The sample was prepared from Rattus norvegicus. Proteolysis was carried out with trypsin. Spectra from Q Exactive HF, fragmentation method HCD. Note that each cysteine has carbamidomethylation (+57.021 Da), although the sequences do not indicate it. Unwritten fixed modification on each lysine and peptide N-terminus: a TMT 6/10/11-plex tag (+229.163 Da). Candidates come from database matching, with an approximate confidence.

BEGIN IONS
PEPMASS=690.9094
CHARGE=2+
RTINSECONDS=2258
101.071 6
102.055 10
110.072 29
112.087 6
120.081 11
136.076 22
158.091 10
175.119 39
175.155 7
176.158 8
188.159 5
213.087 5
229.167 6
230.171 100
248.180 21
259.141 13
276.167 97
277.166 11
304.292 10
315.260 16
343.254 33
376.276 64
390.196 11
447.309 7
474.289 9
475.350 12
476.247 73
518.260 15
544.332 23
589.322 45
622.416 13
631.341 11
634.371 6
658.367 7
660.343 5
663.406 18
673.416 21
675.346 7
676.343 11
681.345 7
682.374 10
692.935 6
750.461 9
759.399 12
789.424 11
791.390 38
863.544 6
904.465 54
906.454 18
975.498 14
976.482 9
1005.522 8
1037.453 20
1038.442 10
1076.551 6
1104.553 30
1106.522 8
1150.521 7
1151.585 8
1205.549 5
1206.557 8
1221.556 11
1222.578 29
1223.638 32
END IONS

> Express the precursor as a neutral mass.
The calculation (m/z − 1.00728) × 2 returns 1379.804 Da.

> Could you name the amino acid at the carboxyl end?
K, lysine.

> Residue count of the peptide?
Residue count: 7.

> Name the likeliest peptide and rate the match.
CQLQFVK (0.99)

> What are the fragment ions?
mz,ion
376.276,y1
475.350,y2
622.416,y3
750.461,y4
863.544,y5
390.196,b1
518.260,b2
631.341,b3
759.399,b4
906.454,b5
1005.522,b6
101.071,imm(Q)
120.081,imm(F)
230.171,whole tag
Apparently also in the isolation window: LMDSLDAETR/2 at m/z 690.36, with y1 175.119, y2 276.167, y4 476.247, b3 589.322, y7 791.390, b6 904.465, b7 975.498, y9 1037.453